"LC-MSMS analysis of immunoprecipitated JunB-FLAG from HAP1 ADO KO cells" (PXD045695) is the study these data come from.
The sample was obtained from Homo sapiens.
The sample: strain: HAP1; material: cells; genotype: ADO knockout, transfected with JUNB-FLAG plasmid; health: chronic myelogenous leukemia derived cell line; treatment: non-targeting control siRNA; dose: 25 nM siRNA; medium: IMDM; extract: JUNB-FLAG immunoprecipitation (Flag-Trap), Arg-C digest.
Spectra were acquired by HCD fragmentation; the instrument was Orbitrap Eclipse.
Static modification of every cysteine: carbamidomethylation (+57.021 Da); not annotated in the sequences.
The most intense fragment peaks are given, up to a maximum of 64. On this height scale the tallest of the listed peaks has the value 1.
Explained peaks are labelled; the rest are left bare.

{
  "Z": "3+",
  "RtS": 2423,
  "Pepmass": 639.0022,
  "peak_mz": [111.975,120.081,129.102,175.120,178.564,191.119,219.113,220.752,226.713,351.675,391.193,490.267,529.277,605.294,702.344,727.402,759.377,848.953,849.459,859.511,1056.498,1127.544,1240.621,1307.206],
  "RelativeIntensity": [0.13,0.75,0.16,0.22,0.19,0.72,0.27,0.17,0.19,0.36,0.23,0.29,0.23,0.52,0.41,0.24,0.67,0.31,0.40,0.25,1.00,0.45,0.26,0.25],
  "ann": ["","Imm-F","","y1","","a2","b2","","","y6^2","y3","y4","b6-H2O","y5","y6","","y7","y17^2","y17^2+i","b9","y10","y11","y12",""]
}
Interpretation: FAGASIKIAPAEGPDVSER
Certainty: secure
Mods: none
Calculated mass: 1913.9847 Da
Share of listed intensity explained: 84%
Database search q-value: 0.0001
From protein: Insulin-like growth factor 2 mRNA-binding protein 2 (IGF2BP2, Q9Y6M1)
Location: 456-474
Order not fixed by the main ion series: F1-A2, G3-K7, P10-E12, S17-E18